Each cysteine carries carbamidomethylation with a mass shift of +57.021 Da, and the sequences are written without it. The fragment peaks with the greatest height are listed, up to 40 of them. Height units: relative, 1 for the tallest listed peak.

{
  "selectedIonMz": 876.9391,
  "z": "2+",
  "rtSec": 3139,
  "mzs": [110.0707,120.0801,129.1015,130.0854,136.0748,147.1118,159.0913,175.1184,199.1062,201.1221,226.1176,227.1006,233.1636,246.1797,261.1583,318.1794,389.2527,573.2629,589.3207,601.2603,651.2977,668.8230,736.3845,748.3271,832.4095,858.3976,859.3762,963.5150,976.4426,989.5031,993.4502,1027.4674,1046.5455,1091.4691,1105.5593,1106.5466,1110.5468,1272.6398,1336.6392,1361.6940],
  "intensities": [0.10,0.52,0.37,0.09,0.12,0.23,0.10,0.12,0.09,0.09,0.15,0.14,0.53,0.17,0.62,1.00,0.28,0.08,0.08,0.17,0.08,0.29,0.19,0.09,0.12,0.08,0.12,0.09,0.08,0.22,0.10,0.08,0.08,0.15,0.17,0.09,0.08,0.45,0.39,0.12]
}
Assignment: FLGVPEM(ox)NIFEVDVK
Match probability: 99%
PTMs: oxidation on M7
Molecular formula: C81H125N17O24S
Calculated monoisotopic mass: 1751.8804 Da
Precursor mass error: -9.6 ppm
Intensity explained: 70%
Explained peaks: 120.0801 (imm F); 129.1015 (y(1)-H2O); 130.0854 (y(1)-NH3); 147.1118 (y(1)); 199.1062 (int(PE-CO)); 227.1006 (int(PE)); 233.1636 (a(2)); 246.1797 (y(2)); 261.1583 (b(2)); 318.1794 (b(3)); 589.3207 (y(5)); 601.2603 (int(PEM(ox)NI)); 668.8230 (y(11)++); 736.3845 (y(6)); 748.3271 (int(PEM(ox)NIF)); 963.5150 (y(8)); 1046.5455 (y(9)-CH4SO); 1110.5468 (y(9)); 1272.6398 (y(11)-CH4SO); 1336.6392 (y(11))

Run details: Digest: trypsin. Data were collected with HCD fragmentation on Orbitrap Exploris 480.